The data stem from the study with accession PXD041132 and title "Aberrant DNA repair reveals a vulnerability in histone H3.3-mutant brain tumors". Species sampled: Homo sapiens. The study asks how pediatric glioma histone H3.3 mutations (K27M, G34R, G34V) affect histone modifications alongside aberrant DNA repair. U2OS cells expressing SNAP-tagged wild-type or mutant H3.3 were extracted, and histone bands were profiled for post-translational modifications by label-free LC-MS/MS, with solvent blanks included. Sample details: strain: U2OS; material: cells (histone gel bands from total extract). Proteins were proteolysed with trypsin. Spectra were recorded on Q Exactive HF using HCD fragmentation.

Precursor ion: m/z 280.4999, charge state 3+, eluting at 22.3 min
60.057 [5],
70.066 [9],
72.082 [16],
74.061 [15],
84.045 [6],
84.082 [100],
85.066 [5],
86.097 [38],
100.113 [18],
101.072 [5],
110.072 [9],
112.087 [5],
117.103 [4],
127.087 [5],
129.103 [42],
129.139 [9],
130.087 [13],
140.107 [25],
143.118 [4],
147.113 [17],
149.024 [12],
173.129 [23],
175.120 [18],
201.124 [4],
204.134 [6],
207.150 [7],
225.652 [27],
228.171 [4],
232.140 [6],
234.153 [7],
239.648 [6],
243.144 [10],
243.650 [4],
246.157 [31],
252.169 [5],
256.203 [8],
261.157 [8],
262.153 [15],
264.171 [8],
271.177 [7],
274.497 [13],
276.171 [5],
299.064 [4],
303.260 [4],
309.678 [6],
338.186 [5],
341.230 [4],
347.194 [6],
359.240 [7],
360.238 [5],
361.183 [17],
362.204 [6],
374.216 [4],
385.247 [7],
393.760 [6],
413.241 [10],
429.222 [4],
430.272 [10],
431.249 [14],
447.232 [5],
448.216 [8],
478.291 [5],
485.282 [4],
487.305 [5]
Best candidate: RK(+56.03)HTGGK, probability 0.90
Modified residues: propionylation on K2
Chemical formula: C35H62N14O10
Cleavages seen: 5 of 6
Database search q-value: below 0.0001
Source protein: Small ribosomal subunit protein uS8 (RPS15A, P62244)
Species: Homo sapiens
Measured neutral mass: 838.478 Da
Fragment annotation:
- y1++, 74.06
- imm. K-NH3, 84.08
- imm. H, 110.07
- imm. R-NH3, 112.09
- y1-H2O, 129.10
- y1-NH3, 130.09
- y1, 147.11
- y2, 204.13
- b3++, 239.65
- y3-H2O, 243.14
- y3, 261.16
- parent-H2O+++, 274.50
- b5-H2O++, 309.68
- b6-H2O++, 338.19
- b2, 341.23
- b6++, 347.19
- y4, 362.20
- b3, 478.29